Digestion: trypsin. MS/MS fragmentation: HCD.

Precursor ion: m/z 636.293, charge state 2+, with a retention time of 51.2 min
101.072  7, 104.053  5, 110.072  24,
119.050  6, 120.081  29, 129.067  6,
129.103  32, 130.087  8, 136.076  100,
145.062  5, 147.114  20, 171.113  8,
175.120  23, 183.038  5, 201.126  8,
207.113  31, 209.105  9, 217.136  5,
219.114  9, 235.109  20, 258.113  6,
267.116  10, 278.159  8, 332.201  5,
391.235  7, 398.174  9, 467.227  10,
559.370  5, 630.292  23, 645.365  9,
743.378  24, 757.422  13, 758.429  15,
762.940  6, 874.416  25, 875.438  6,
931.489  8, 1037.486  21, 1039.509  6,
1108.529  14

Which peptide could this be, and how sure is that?
YAYMLYYER 0.99

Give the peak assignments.
104.053: imm. M, 136.076: imm. Y, 175.120: y1, 207.113: a2, 235.109: b2, 398.174: b3, 467.227: y3, 630.292: y4, 743.378: y5, 874.416: y6, 1037.486: y7, 1108.529: y8

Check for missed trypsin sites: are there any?
No site was missed.

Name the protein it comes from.
Ubiquitin carboxyl-terminal hydrolase 16 (UBP16, Q02863), residues 488 to 496.

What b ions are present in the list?
b2 and b3.